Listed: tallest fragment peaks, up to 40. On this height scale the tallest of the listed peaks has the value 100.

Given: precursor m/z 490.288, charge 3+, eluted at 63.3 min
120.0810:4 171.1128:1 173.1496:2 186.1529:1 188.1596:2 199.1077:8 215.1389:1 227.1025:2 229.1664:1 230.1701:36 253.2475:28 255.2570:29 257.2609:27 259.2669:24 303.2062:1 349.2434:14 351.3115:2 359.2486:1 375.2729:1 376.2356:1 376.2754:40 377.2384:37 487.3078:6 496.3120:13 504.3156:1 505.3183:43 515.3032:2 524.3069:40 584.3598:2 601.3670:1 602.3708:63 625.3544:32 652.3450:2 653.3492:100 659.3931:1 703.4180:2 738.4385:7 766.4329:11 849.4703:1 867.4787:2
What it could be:
1) [TMT6plex]-FFELTPEK[TMT6plex] (50%)
2) [TMT6plex]-FFEITPEK[TMT6plex] (50%)
Observed mass: 1467.842 Da
Assigned peaks (best match): immonium F at 120.0810, TP-CO internal at 171.1128, TP internal at 199.1077, LT internal at 215.1389, PE internal at 227.1025, cleaved tag at 230.1701, a1 at 349.2434, y1-NH3 at 359.2486, y1 at 376.2754, b1 at 377.2384, y2-H2O at 487.3078, a2 at 496.3120, y2 at 505.3183, b2 at 524.3069, y3-H2O at 584.3598, y3 at 602.3708, a3 at 625.3544, b3 at 653.3492, y4 at 703.4180, a4 at 738.4385, b4 at 766.4329, b5-H2O at 849.4703, b5 at 867.4787

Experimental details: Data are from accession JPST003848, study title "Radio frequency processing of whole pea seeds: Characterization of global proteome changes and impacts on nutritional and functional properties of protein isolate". Sample organism: Lathyrus oleraceus subsp. oleraceus. The sample: material: seed protein isolate. The protease here was trypsin. The mass spectrometer used for acquisition was Q Exactive.